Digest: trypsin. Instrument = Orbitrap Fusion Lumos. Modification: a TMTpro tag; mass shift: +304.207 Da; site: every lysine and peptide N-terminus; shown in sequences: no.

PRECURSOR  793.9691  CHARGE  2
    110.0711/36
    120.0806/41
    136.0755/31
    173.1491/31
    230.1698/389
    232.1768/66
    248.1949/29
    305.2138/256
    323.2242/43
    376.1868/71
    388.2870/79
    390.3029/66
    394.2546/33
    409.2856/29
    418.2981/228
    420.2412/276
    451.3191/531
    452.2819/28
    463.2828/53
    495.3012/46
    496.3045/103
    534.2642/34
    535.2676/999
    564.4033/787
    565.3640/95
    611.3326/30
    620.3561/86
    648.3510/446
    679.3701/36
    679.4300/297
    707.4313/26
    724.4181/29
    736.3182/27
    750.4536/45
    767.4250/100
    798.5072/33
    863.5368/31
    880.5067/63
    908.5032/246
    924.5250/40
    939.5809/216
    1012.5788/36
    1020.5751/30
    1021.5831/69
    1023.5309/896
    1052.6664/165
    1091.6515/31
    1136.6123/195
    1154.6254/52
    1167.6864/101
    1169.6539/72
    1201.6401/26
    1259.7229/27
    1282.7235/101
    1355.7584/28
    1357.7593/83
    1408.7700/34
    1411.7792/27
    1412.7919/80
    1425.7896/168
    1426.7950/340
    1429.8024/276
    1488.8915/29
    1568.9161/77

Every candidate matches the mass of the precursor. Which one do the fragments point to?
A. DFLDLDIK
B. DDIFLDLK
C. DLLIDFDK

B. How many b and y ions does each candidate match? 8 for A, 12 for B and 5 for C.

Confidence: very high, 99%
Peak labels: {"b2+": 535.2676, "b6+": 1023.5309, "y2+": 564.4033, "y1+": 451.3191, "b3+": 648.3510, "y3+": 679.4300, "b1+": 420.2412, "cleaved tag": 305.2138, "b5+": 908.5032, "y5+": 939.5809, "b7+": 1136.6123, "y6+": 1052.6664, "y7+": 1167.6864, "a3+": 620.3561, "int. DIF": 376.1868, "a5+": 880.5067, "Imm-F": 120.0806}